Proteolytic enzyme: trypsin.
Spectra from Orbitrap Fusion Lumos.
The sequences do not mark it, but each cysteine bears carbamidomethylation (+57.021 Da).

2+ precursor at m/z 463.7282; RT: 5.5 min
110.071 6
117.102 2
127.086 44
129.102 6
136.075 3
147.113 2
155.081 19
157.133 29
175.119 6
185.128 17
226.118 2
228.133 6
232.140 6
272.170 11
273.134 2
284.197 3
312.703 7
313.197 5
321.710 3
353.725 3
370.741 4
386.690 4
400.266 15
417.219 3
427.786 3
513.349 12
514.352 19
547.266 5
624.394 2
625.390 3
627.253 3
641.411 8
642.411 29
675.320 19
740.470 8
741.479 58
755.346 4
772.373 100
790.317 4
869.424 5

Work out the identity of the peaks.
[(175.119, "y1"), (232.140, "y2"), (547.266, "y4"), (675.320, "y6"), (772.373, "y7"), (386.690, "y7^2"), (869.424, "y8"), (155.081, "b2"), (755.346, "y7-NH3"), (127.086, "a2"), (226.118, "internal PGA")]

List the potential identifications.
GPPGAWEGR (firm)
Looks chimeric with: AIVQLKPR (2+, m/z 462.80): b2 185.128, y2 272.170, b3 284.197, y3 400.266, y4 513.349, y5 641.411